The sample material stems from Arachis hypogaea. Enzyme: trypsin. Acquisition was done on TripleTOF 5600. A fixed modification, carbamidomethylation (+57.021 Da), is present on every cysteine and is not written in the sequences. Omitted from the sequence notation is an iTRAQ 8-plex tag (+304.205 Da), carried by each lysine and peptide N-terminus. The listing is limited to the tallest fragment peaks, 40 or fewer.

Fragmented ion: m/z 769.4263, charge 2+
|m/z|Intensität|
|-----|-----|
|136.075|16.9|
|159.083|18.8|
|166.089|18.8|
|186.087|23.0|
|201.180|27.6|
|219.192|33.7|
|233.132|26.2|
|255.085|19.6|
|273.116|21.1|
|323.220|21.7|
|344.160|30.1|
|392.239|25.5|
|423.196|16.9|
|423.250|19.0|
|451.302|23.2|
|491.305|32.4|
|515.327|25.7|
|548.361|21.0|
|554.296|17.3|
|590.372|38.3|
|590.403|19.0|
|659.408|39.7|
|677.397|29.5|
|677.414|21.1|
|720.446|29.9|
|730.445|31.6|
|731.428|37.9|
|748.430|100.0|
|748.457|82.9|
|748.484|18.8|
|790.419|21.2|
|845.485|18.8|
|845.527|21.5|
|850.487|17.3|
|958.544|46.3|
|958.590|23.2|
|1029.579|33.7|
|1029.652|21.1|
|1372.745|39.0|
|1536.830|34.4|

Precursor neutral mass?
The calculation (m/z − 1.00728) × 2 returns 1536.838 Da.

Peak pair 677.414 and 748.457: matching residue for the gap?
The observed gap, 71.043, agrees with the residue mass of alanine (A), 71.037.

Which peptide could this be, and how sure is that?
SVVSAPIASGQAF
Chance of being right: 0.99

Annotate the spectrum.
166.09 -> y1 | 790.42 -> y8 | 392.24 -> b1 | 491.31 -> b2 | 590.37 -> b3 | 677.41 -> b4 | 748.46 -> b5 | 958.59 -> b7 | 659.41 -> b4-H2O | 730.45 -> b5-H2O | 344.16 -> int ASGQ | 554.30 -> int PIASGQ

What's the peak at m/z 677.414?
For m/z 677.414, the assignment is b4: the first 4 residues (SVVS), charge 1+.

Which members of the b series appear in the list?
b1, b2, b3, b4, b5 and b7.

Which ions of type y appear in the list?
y1 and y8.